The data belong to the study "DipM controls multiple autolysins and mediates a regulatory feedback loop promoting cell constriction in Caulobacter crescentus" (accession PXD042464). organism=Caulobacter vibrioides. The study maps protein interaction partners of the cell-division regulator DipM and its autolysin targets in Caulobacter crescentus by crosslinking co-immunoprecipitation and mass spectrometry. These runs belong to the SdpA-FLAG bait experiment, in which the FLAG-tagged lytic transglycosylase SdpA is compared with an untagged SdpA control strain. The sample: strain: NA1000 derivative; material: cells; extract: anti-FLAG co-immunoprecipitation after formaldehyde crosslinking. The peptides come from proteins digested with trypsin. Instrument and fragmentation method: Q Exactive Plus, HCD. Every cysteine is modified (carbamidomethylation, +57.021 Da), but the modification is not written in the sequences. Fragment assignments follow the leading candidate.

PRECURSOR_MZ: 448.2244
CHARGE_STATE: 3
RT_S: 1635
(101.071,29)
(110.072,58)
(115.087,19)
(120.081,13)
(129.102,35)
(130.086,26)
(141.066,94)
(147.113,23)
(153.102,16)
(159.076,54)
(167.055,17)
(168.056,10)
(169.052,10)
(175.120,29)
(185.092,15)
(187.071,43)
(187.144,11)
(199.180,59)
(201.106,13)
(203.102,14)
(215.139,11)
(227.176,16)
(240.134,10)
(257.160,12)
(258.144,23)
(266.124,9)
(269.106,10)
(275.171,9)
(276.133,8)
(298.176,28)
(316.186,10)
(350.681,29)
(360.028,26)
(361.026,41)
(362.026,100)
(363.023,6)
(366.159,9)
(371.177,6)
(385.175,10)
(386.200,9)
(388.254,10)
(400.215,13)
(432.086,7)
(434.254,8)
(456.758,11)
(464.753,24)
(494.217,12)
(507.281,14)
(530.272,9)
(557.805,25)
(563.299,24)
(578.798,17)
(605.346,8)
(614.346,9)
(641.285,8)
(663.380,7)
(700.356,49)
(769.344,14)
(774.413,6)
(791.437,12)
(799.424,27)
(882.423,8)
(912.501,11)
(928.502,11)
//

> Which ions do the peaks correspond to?
- 147.113: y1
- 275.171: y2
- 388.254: y3
- 663.380: y5
- 791.437: y6
- 928.502: y7
- 464.753: y7^2
- 530.272: y8^2
- 578.798: y9^2
- 386.200: y9^3
- 187.071: b2
- 129.102: y1-18
- 130.086: y1-17
- 257.160: y2-18
- 258.144: y2-17
- 774.413: y6-17
- 159.076: a2
- 366.159: internal PMH
- 494.217: internal PMHQ
- 641.285: internal PMHQF
- 769.344: internal PMHQFQ
- 101.071: immonium Q
- 110.072: immonium H
- 120.081: immonium F

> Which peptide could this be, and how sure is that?
#1 ADPMHQFQIQK (very strong, 99%)
Probably co-isolated: ILTTLVHEMKR (3+), giving y1 175.120, b2 227.176, y3 434.254, y4 563.299, y5 700.356, y6 799.424, y7 912.501